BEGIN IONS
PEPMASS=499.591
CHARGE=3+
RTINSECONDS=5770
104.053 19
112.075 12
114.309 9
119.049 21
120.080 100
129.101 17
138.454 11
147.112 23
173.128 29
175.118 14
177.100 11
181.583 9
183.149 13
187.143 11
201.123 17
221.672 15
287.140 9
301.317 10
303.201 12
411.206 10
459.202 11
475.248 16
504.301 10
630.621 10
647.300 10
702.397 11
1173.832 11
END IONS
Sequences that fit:
1. SLEEIFGFVGDGVK [probable, 90%]
Chemical formula: C69H105N15O22
Monoisotopic mass: 1495.7559 Da
Backbone bonds with an ion: 5 of 13
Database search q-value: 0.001
Protein match: phosphoglycolate phosphatase (NITMOv2_4604, A0A0K2GJ61)
Precursor neutral mass: 1495.751 Da
What each peak is: y1 (147.11) | y3 (303.20) | y5 (475.25) | b2 (201.12) | b4 (459.20) | y1-H2O (129.10) | a2 (173.13) | immonium F (120.08)

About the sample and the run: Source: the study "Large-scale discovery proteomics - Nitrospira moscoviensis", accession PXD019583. The origin of the sample is Nitrospira moscoviensis. Recorded for this sample: run type: fraction series; strain: M-1; genome: NZ_CP011801.1; material: cells; medium: NOB mineral salts medium with nitrite; setting: membrane bioreactor, steady state; extract: soluble protein fraction, high pH reversed-phase fractionated; fraction: high pH fraction 6. Proteolysis was carried out with trypsin. The mass spectrometer was Q Exactive.